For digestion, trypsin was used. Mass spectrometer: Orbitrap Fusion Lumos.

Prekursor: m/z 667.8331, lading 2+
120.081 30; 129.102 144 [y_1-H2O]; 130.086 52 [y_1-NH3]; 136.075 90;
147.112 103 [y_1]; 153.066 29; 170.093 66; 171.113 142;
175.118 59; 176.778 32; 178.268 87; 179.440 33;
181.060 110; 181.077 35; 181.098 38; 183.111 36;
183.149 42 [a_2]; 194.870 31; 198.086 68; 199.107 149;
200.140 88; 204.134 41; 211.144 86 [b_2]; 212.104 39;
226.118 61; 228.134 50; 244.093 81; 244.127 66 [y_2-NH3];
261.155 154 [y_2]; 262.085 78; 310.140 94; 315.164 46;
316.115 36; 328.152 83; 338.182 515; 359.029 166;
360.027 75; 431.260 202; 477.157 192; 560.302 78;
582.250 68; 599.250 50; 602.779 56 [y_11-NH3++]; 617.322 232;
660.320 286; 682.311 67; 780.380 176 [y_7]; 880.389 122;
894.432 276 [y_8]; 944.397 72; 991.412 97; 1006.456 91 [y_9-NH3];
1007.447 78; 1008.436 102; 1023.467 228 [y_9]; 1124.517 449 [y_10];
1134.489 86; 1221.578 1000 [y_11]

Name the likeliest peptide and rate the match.
LPTENLTSMSNK (very high)

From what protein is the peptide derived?
Uncharacterized protein (g.16530, A0A1B6GDV8, Cuerna arida), residues 43 to 54.